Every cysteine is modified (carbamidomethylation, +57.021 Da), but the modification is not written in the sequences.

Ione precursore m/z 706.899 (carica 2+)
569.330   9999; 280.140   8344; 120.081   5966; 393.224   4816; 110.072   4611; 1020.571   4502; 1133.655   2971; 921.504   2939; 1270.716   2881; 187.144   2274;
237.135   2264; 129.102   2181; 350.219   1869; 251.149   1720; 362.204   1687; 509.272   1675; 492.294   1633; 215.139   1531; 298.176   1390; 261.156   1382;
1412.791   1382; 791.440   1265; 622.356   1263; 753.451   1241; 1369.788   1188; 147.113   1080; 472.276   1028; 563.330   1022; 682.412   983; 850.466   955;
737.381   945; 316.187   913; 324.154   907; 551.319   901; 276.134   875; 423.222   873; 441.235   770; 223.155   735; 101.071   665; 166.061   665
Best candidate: [+43.0058]-VHLVALDIFTNK (0.90)
Modifications: carbamylation on the N-terminus
Explained intensity: 67%
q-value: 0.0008
Species: Nematostella vectensis
Order not shown by the fragments: none
Annotation:
| m/z | ion |
|---|---|
| 147.113 | y1 +K |
| 261.156 | y2 +N |
| 362.204 | y3 +T |
| 509.272 | y4 +F |
| 622.356 | y5 +I |
| 737.381 | y6 +D |
| 850.466 | y7 +L |
| 921.504 | y8 +A |
| 1020.571 | y9 +V |
| 1133.655 | y10 +L |
| 1270.716 | y11 +H |
| 280.140 | b2 +[+43.0058]-VH |
| 393.224 | b3 +L |
| 492.294 | b4 +V |
| 563.330 | b5 +A |
| 791.440 | b7 +LD |
| 129.102 | y1-H2O |
| 1412.791 | parent |
| 223.155 | internal HL-CO |
| 251.149 | internal HL |
| 350.219 | internal HLV |
| 110.072 | Imm-H |
| 120.081 | Imm-F |

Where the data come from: The biological material was derived from Nematostella vectensis. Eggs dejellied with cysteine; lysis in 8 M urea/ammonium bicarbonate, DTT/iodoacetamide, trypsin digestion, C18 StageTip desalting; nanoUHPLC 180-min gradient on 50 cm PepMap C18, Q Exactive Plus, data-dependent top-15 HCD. Peptides were generated by digestion with trypsin. Fragments with a clear isotope pattern were recalculated as singly charged ions.